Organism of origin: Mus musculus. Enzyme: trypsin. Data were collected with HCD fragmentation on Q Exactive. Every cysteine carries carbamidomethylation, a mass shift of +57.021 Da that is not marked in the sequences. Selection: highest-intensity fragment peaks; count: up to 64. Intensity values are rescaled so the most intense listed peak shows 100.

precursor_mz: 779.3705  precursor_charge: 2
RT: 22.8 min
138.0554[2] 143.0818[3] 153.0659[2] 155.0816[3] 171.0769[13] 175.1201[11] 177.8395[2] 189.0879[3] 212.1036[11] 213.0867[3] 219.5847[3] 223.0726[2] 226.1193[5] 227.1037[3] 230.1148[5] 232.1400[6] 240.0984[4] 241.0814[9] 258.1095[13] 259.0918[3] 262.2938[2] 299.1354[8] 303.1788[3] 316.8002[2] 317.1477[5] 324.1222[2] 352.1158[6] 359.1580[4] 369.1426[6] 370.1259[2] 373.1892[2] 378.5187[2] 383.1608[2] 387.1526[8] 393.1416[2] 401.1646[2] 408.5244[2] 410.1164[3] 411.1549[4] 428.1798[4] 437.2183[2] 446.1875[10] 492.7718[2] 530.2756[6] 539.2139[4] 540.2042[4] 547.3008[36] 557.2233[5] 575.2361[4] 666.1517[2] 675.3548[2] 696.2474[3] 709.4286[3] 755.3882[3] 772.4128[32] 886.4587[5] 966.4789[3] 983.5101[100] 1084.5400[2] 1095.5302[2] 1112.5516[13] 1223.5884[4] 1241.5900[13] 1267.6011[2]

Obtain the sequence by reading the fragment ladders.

Precursor neutral mass is 1556.726 Da (m/z 779.3705, charge state 2+).

y series, C-terminal residue first, counted from water plus a proton (19.018):
y1 175.1201: +156.1023 = R
y2 303.1788: +128.0587 = Q
y4 547.3008: +244.1220 = a gap that could be F + P, or L/I + M
y5 675.3548: +128.0540 = Q
y6 772.4128: +97.0580 = P
y7 886.4587: +114.0459 = N
y8 983.5101: +97.0514 = P
y9 1112.5516: +129.0415 = E
y10 1241.5900: +129.0384 = E
From the final y ion to the whole peptide (MH+): 316.14 = a gap that could be C(+57.02) + R

From the N-terminus, the b series, with one proton (1.007) as its origin:
b2 189.0879: +188.0806 = a gap that could be G + M, or S + T
b3 317.1477: +128.0598 = Q
b4 446.1875: +129.0398 = E
b5 575.2361: +129.0486 = E

These singly charged ions give only part of the sequence: [188.0806]QEEPNPQ[244.1220]QR.

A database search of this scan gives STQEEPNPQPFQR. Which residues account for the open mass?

ST accounts for the 188.0806 gap (calc. 188.080).
PF accounts for the 244.1220 gap (calc. 244.121).
The whole peptide comes to 1556.722 Da, against 1556.726 measured.

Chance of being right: 99%
Peak assignments: b2-H2O at 171.0769; y1 at 175.1201; b2 at 189.0879; int(PN) at 212.1036; int(PQ) at 226.1193; int(EP) at 227.1037; int(TQ) at 230.1148; int(QE-H2O) at 240.0984; int(EE-H2O) at 241.0814; int(QE) at 258.1095; int(EE) at 259.0918; b3-H2O at 299.1354; y2 at 303.1788; b3 at 317.1477; int(TQE) at 359.1580; int(QEE-H2O) at 369.1426; int(QPF) at 373.1892; int(QEE) at 387.1526; b4-H2O at 428.1798; int(PNPQ) at 437.2183; b4 at 446.1875; y4-NH3 at 530.2756; y4 at 547.3008; b5-H2O at 557.2233; b5 at 575.2361; y5 at 675.3548; y6-NH3 at 755.3882; y6 at 772.4128; y7 at 886.4587; y8-NH3 at 966.4789; y8 at 983.5101; y9-NH3 at 1095.5302; y9 at 1112.5516; y10-H2O at 1223.5884; y10 at 1241.5900